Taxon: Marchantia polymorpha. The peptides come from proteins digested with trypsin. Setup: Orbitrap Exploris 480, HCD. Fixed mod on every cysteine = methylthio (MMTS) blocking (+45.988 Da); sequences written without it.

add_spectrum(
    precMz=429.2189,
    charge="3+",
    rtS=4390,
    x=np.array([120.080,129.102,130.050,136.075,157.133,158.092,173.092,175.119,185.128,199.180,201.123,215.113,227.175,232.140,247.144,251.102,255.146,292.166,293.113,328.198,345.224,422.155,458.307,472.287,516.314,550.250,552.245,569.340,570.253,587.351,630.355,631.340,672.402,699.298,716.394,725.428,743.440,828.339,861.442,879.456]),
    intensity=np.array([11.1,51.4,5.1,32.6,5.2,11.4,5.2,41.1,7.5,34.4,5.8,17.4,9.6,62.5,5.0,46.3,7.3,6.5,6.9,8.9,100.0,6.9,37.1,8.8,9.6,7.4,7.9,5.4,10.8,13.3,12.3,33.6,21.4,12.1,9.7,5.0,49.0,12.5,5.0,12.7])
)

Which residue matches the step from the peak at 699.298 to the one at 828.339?
A residue mass of 129.043, that of glutamate (E), matches the observed gap of 129.041.

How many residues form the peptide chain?
The peptide is 10 residues long.

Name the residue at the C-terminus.
Arginine (R).

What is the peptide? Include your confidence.
DYKYEELLGR
Confidence in the match: 0.99

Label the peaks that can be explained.
136.075 (imm(Y)) | 158.092 (y_1-NH3+) | 175.119 (y_1+) | 199.180 (internal-LL-CO) | 215.113 (y_2-NH3+) | 227.175 (internal-LL) | 232.140 (y_2+) | 251.102 (a_2+) | 292.166 (internal-YK) | 293.113 (internal-YE) | 328.198 (y_3-NH3+) | 345.224 (y_3+) | 422.155 (internal-YEE) | 458.307 (y_4+) | 550.250 (internal-KYEE) | 552.245 (b_4-H2O+) | 569.340 (y_5-H2O+) | 570.253 (b_4+) | 587.351 (y_5+) | 699.298 (b_5+) | 716.394 (y_6+) | 828.339 (b_6+) | 861.442 (y_7-H2O+) | 879.456 (y_7+)

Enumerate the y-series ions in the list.
y1, y2, y3, y4, y5, y6 and y7.